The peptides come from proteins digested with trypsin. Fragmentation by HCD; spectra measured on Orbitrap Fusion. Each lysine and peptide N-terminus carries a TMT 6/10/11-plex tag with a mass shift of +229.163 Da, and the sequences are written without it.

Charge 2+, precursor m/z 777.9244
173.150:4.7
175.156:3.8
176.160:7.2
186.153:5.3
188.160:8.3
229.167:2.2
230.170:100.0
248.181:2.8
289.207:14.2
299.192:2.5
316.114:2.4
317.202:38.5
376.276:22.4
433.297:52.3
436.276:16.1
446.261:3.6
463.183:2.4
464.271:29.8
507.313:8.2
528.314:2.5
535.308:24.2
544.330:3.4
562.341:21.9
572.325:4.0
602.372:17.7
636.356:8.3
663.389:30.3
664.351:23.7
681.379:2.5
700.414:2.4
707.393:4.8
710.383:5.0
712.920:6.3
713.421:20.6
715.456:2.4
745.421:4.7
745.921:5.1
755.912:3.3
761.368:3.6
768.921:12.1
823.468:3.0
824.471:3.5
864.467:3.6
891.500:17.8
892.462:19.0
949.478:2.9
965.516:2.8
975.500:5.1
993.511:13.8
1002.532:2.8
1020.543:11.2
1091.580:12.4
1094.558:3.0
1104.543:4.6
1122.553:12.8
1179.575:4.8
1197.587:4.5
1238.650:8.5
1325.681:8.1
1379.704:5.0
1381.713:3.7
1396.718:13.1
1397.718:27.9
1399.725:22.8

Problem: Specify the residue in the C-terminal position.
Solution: It is lysine (K).

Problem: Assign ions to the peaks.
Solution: 230.17 is whole tag, 289.21 is a1, 316.11 is AED internal, 317.20 is b1, 376.28 is y1, 433.30 is y2, 436.28 is a2, 463.18 is FAED internal, 464.27 is b2, 507.31 is a3, 535.31 is b3, 544.33 is y3-H2O, 562.34 is y3, 636.36 is a4, 663.39 is y4, 664.35 is b4, 761.37 is b5-H2O, 768.92 is precursor-H2O++, 864.47 is a6, 891.50 is y6, 892.46 is b6, 965.52 is a7, 975.50 is b7-H2O, 993.51 is b7, 1002.53 is y7-H2O, 1020.54 is y7, 1091.58 is y8, 1094.56 is a8, 1104.54 is b8-H2O, 1122.55 is b8, 1179.58 is b9, 1238.65 is y9

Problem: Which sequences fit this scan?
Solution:
- SFAEDLTEGK | high, 99%

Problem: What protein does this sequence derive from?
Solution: Geranylgeranyl pyrophosphate synthase (qm, O61539), residues 215 to 224.

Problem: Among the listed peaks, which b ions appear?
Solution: b1, b2, b3, b4, b6, b7, b8 and b9.

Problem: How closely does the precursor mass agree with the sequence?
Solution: The expected m/z is 777.9244, making the error 0.0 ppm.

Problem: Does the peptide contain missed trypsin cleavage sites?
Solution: Count: 0.